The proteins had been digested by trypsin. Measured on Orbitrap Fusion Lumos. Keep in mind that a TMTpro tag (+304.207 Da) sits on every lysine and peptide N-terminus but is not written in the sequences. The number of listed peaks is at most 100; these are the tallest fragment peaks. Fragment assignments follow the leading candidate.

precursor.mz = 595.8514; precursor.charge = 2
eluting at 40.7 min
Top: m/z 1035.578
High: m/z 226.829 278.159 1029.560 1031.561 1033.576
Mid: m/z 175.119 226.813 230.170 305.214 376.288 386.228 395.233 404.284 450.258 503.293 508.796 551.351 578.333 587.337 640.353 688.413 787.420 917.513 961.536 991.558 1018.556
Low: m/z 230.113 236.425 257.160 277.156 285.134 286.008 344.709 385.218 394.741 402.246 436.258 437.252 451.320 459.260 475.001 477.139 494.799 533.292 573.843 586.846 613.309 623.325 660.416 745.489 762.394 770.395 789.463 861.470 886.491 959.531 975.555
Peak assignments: 787.420 y6, 175.119 y1, 450.258 b5-H2O²⁺, 404.284 b1, 587.337 prec-NH3²⁺, 395.233 b4²⁺, 503.293 y4, 551.351 b2, 386.228 b4-H2O²⁺, 376.288 a1, 508.796 b6²⁺, 640.353 y5, 305.214 intact tag, 688.413 b3, 917.513 b5, 586.846 prec-H2O²⁺, 459.260 b5²⁺, 623.325 y5-NH3, 660.416 a3, 257.160 y2-NH3, 770.395 y6-NH3, 789.463 b4, 402.246 y3, 385.218 y3-NH3
Proposed sequence: VFHTQVR - 0.99
Modified residues: only the fixed ones
Chemical formula: C48[13C]7H88N14[15N]2O13
Bonds covered: 6 of 6
Order not shown by the fragments: none